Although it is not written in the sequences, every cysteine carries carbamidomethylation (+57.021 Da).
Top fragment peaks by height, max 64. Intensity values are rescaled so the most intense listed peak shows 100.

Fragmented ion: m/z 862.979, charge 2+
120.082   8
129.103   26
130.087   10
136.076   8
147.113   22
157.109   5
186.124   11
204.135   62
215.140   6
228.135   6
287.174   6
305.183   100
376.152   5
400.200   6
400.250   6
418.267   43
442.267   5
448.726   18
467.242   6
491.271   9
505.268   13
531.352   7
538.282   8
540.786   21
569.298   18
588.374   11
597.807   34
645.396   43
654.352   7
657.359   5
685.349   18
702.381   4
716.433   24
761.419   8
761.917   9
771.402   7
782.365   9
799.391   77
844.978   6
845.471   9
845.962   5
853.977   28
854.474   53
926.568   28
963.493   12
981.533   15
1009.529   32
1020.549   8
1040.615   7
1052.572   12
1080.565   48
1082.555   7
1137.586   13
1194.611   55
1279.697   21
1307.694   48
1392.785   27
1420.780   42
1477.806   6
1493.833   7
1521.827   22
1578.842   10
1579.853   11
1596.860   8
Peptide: RFYAFNPLAGGLLTGK
Confidence: 0.99
PTMs: none; Elemental formula: C82H125N21O20; Theoretical neutral mass: 1723.9410 Da; Share of listed intensity explained: 90%; From protein: Aldo-keto reductase family 7 member A3 (AKR7A3, O95154); Measured neutral mass: 1723.943 Da
Fragment annotation:
120.082   8 (Imm-F)
129.103   26 (y1-H2O)
130.087   10 (y1-NH3)
136.076   8 (Imm-Y)
147.113   22 (y1)
157.109   5 (?)
186.124   11 (y2-H2O)
204.135   62 (y2)
215.140   6 (internal-LT)
228.135   6 (internal-GGL)
287.174   6 (y3-H2O)
305.183   100 (y3)
376.152   5 (?)
400.200   6 (?)
400.250   6 (?)
418.267   43 (y4)
442.267   5 (?)
448.726   18 (?)
467.242   6 (b3)
491.271   9 (?)
505.268   13 (b8++)
531.352   7 (y5)
538.282   8 (b4)
540.786   21 (b9++)
569.298   18 (b10++)
588.374   11 (y6)
597.807   34 (b11++)
645.396   43 (y7)
654.352   7 (b12++)
657.359   5 (?)
685.349   18 (b5)
702.381   4 (b13-NH3++)
716.433   24 (y8)
761.419   8 (b14++)
761.917   9 (b14++ iso1)
771.402   7 (a6)
782.365   9 (b6-NH3)
799.391   77 (b6)
844.978   6 (?)
845.471   9 (?)
845.962   5 (?)
853.977   28 (prec-H2O++)
854.474   53 (prec-NH3++)
926.568   28 (y10)
963.493   12 (?)
981.533   15 (a8)
1009.529   32 (b8)
1020.549   8 (?)
1040.615   7 (y11)
1052.572   12 (a9)
1080.565   48 (b9)
1082.555   7 (?)
1137.586   13 (b10)
1194.611   55 (b11)
1279.697   21 (a12)
1307.694   48 (b12)
1392.785   27 (a13)
1420.780   42 (b13)
1477.806   6 (?)
1493.833   7 (a14)
1521.827   22 (b14)
1578.842   10 (b15)
1579.853   11 (b15 iso1)
1596.860   8 (?)

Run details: Derived from Homo sapiens. The experiment used HCD for fragmentation.